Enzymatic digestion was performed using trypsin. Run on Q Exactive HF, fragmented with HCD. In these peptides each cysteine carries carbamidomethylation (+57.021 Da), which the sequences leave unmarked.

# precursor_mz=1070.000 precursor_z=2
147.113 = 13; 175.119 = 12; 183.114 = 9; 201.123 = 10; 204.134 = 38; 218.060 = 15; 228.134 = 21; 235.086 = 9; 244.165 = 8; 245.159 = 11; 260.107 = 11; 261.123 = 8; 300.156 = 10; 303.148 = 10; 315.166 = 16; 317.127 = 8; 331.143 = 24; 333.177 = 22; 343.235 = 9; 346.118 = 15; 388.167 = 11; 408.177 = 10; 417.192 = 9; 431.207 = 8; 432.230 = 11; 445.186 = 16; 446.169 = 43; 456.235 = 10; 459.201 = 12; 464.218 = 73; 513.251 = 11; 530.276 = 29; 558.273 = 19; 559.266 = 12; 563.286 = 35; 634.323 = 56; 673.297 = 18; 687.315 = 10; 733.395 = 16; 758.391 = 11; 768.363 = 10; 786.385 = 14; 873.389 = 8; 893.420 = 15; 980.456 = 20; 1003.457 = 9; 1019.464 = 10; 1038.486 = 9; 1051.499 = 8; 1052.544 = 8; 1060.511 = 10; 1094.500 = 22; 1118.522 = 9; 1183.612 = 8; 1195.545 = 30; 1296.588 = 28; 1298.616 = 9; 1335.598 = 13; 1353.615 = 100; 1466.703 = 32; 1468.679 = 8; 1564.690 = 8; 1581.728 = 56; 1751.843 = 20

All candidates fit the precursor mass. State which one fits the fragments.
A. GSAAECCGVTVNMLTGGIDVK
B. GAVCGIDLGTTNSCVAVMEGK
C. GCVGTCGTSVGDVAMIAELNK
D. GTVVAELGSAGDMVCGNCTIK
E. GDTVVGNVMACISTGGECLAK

Selected: B, GAVCGIDLGTTNSCVAVMEGK. Matched b and y fragment ions: 1 for A, 22 for B, 3 for C, 1 for D and 2 for E.

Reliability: high, 99%
Fragment assignments: 147.113: y1 | 204.134: y2 | 218.060: int(CG) | 228.134: b3 | 260.107: int(VC) | 315.166: y3-H2O | 317.127: int(VCG) | 331.143: int(AVC) | 333.177: y3 | 388.167: b4 | 417.192: a5 | 445.186: b5 | 446.169: int(CGID) | 464.218: y4 | 530.276: a6 | 558.273: b6 | 563.286: y5 | 634.323: y6 | 673.297: b7 | 733.395: y7 | 758.391: a8 | 768.363: b8-H2O | 786.385: b8 | 893.420: y8 | 980.456: y9 | 1094.500: y10 | 1195.545: y11 | 1296.588: y12 | 1335.598: y13-H2O | 1353.615: y13 | 1466.703: y14 | 1564.690: y15-NH3 | 1581.728: y15 | 1751.843: y17